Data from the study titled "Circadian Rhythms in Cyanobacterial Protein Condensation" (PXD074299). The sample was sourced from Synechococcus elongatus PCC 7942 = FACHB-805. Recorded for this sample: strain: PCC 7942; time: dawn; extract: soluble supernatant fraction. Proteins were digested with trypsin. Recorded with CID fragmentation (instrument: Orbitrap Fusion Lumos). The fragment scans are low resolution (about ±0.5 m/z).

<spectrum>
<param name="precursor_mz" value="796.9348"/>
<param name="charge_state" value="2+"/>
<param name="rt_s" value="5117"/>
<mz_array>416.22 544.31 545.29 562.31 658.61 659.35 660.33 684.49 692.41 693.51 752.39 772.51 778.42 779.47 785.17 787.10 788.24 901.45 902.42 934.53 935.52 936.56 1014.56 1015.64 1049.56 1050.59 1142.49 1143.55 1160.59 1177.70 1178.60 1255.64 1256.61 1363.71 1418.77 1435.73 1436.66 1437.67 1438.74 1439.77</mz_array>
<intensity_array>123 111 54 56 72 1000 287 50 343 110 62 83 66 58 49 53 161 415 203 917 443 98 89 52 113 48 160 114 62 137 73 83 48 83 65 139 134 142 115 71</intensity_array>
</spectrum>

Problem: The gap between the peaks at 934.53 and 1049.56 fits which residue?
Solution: Gap of 115.03 observed, consistent with residue mass 115.03 for aspartate (D).

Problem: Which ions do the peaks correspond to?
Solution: 692.41 -> y5 | 934.53 -> y7 | 1049.56 -> y8 | 1177.70 -> y9 | 416.22 -> b1 | 544.31 -> b2 | 659.35 -> b3 | 772.51 -> b4 | 901.45 -> b5 | 1014.56 -> b6 | 1142.49 -> b7 | 1255.64 -> b8 | 1418.77 -> b9 | 562.31 -> y4-NH3 | 1160.59 -> y9-NH3 | 788.24 -> parent-H2O²⁺ | 660.33 -> b3 M+1 | 693.51 -> y5 M+1 | 902.42 -> b5 M+1 | 935.52 -> y7 M+1 | 1015.64 -> b6 M+1 | 1050.59 -> y8 M+1 | 1143.55 -> b7 M+1 | 1178.60 -> y9 M+1 | 1256.61 -> b8 M+1

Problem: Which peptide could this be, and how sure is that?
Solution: {"(tmt)-WQDLELQLYR": 0.99}

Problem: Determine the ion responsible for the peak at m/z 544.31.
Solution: m/z 544.31 is labelled b2, which refers to the first 2 residues (WQ), charge 1+.

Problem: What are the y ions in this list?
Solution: y5, y7, y8 and y9.

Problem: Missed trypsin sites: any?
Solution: It has none.

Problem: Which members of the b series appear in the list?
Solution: b1, b2, b3, b4, b5, b6, b7, b8 and b9.